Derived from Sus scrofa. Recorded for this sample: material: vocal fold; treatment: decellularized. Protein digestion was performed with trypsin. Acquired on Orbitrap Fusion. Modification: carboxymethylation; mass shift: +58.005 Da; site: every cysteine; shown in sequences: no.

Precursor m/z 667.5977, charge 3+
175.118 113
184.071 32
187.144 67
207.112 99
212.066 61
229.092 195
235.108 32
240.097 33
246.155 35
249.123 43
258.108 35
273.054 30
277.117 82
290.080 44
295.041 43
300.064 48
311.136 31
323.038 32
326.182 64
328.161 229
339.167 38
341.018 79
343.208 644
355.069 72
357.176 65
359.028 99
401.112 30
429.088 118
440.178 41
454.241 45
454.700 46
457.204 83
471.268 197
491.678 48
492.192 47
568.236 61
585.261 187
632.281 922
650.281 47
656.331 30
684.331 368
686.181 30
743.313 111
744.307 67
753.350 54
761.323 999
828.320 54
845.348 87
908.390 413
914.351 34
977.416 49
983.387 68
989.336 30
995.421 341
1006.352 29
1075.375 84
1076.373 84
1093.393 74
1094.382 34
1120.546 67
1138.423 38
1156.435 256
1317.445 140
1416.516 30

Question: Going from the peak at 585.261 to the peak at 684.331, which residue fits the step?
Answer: The separation is 99.070, consistent with valine (V) at residue mass 99.068.

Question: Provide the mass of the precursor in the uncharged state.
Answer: Subtract 1.00728 from the m/z and multiply the result by 3: 1999.771 Da.

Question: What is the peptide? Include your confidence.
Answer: NNVEQVCCSFECQPAR
Confidence: 99%
Lower-ranked matches: none

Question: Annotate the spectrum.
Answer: {"175.12": "y1", "207.11": "internal-SF-CO", "212.07": "b2-NH3", "229.09": "b2", "235.11": "internal-SF", "240.10": "internal-EQ-H2O", "246.16": "y2", "249.12": "internal-FE-CO", "258.11": "internal-EQ", "277.12": "internal-FE", "290.08": "internal-CQ", "295.04": "internal-CC-CO", "311.14": "b3-NH3", "323.04": "internal-CC", "326.18": "y3-NH3", "328.16": "b3", "339.17": "internal-VEQ-H2O", "343.21": "y3", "357.18": "internal-VEQ", "440.18": "b4-NH3", "454.24": "y4-NH3", "454.70": "y7²⁺", "457.20": "b4", "471.27": "y4", "568.24": "b5-NH3", "585.26": "b5", "632.28": "y5", "656.33": "a6", "684.33": "b6", "743.31": "y6-H2O", "761.32": "y6", "828.32": "b7-NH3", "845.35": "b7", "908.39": "y7", "977.42": "y8-H2O", "989.34": "b8-NH3", "995.42": "y8", "1006.35": "b8", "1075.38": "b9-H2O", "1076.37": "b9-NH3", "1093.39": "b9", "1138.42": "y9-H2O", "1156.44": "y9", "1317.45": "y10", "1416.52": "y11"}

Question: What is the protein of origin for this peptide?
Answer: Collagen alpha-1(VI) chain (A0A480QX91), residues 241 to 256; the same sequence is also encoded elsewhere (other genes: 4).

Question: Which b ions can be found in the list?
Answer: b2, b3, b4, b5, b6, b7, b8 and b9.